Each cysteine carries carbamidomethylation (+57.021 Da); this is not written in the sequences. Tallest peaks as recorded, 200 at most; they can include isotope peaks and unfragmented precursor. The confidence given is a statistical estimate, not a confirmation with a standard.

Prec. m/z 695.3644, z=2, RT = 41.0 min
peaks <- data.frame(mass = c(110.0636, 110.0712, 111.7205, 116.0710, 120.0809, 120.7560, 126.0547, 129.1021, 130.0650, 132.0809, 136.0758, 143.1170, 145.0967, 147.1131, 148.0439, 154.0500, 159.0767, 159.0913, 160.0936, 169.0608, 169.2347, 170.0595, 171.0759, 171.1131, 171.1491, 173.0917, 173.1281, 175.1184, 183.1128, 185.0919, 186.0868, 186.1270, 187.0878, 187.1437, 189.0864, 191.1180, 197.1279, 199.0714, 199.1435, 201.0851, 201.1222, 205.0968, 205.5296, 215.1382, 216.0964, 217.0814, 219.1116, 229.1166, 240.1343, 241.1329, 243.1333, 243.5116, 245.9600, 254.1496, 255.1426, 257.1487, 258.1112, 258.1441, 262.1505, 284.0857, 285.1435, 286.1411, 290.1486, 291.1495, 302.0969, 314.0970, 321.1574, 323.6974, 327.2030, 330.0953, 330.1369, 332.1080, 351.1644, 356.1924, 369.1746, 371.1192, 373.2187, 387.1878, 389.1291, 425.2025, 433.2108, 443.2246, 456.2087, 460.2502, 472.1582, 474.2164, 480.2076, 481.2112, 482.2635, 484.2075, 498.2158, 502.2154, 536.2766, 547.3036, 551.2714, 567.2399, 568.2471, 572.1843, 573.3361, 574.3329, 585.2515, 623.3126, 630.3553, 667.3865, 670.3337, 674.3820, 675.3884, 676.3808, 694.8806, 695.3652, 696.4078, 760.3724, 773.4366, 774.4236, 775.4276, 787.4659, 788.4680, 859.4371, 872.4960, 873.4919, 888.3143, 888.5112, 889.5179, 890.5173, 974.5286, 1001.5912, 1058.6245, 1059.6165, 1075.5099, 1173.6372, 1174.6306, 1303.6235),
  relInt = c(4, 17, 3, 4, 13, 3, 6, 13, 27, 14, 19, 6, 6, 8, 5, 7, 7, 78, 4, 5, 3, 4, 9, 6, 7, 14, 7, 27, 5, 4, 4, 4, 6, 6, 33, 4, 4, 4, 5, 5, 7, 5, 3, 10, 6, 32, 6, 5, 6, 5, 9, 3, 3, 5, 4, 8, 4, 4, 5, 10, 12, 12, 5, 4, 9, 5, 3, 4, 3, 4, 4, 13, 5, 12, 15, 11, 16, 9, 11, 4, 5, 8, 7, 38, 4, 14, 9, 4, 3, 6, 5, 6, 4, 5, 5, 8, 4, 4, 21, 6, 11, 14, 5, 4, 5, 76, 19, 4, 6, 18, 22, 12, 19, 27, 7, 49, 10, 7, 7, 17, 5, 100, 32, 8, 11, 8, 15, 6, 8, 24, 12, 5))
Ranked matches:
#1 SEDGLTITLSPTR	99%
Modified residues: none
Monoisotopic mass: 1388.7147 Da
Mass error: -0.3 ppm
Explained intensity: 51%
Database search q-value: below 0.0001
Observed mass: 1388.714 Da
Order not fixed by the main ion series: S1-E2, P11-T12
Labelled peaks:
m/z 143.1170: internal-GL-28
m/z 171.1131: internal-GL
m/z 173.1281: internal-LS-28
m/z 175.1184: y1
m/z 183.1128: internal-LS-18
m/z 185.0919: internal-SP
m/z 187.1437: internal-LT-28
m/z 189.0864: a2
m/z 197.1279: internal-LT-18
m/z 199.0714: b2-18
m/z 201.1222: internal-LS
m/z 215.1382: internal-LT
m/z 217.0814: b2
m/z 284.0857: internal-EDG-18
m/z 286.1411: internal-DGL
m/z 302.0969: internal-EDG
m/z 314.0970: b3-18
m/z 332.1080: b3
m/z 356.1924: y3-17
m/z 371.1192: b4-18
m/z 373.2187: y3
m/z 387.1878: internal-DGLT
m/z 389.1291: b4
m/z 443.2246: y4-17
m/z 460.2502: y4
m/z 474.2164: a5
m/z 484.2075: b5-18
m/z 502.2154: b5
m/z 573.3361: y5
m/z 585.2515: b6-18
m/z 674.3820: y6
m/z 675.3884: y6 iso1
m/z 695.3652: p^2
m/z 787.4659: y7
m/z 788.4680: y7 iso1
m/z 888.5112: y8
m/z 889.5179: y8 iso1
m/z 890.5173: y8 iso2
m/z 1001.5912: y9
m/z 1058.6245: y10
m/z 1173.6372: y11
m/z 1174.6306: y11 iso1

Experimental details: Proteolysis: trypsin. Data were collected with HCD fragmentation on Q Exactive.